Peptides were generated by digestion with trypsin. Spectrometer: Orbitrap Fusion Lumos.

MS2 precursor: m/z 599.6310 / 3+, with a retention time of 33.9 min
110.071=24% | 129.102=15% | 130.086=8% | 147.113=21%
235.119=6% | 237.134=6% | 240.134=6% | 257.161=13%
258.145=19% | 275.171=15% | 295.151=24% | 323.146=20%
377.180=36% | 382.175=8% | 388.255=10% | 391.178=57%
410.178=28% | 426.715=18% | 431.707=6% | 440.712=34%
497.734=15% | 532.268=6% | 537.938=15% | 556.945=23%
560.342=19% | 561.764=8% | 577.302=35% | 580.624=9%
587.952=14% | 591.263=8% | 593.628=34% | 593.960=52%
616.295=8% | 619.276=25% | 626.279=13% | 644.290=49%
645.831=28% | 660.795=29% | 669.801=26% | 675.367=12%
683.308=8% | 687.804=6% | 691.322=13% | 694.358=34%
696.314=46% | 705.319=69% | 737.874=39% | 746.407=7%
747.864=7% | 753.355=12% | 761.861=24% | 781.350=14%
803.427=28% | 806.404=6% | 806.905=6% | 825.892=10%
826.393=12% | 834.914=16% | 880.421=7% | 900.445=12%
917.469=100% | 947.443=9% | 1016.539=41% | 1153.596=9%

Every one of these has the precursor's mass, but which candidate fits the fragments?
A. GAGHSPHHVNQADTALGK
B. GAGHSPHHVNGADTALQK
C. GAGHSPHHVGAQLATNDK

B; GAGHSPHHVNGADTALQK.

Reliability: 0.99
Peak assignments:
y9 917.47
b15²⁺ 705.32
b8²⁺ 391.18
precursor-NH3³⁺ 593.96
b7 644.29
b15-H2O²⁺ 696.31
y10 1016.54
y14²⁺ 737.87
y11²⁺ 577.30
precursor-H2O³⁺ 593.63
y13²⁺ 694.36
b9²⁺ 440.71
b14-H2O²⁺ 660.80
b5 410.18
y12²⁺ 645.83
y8 803.43
b14²⁺ 669.80
b13²⁺ 619.28
b16²⁺ 761.86
a4 295.15
immonium H 110.07
y16³⁺ 556.95
y1 147.11
b4 323.15
y2-NH3 258.15
y5 560.34
y16²⁺ 834.91
y15³⁺ 537.94
y2 275.17
y1-H2O 129.10
b10²⁺ 497.73
b8 781.35
b7-H2O 626.28
y2-H2O 257.16
y6 675.37
y9-NH3 900.45
b16-NH3²⁺ 753.36
y16-NH3²⁺ 826.39
y3 388.26
b17²⁺ 825.89
y17³⁺ 580.62
y11 1153.60
b8-H2O²⁺ 382.18
y1-NH3 130.09
b12²⁺ 561.76
a7 616.30
y7 746.41
b9 880.42
y15²⁺ isotope 806.91
internal-HV 237.13
internal-PH 235.12
b9-H2O²⁺ 431.71
y15²⁺ 806.40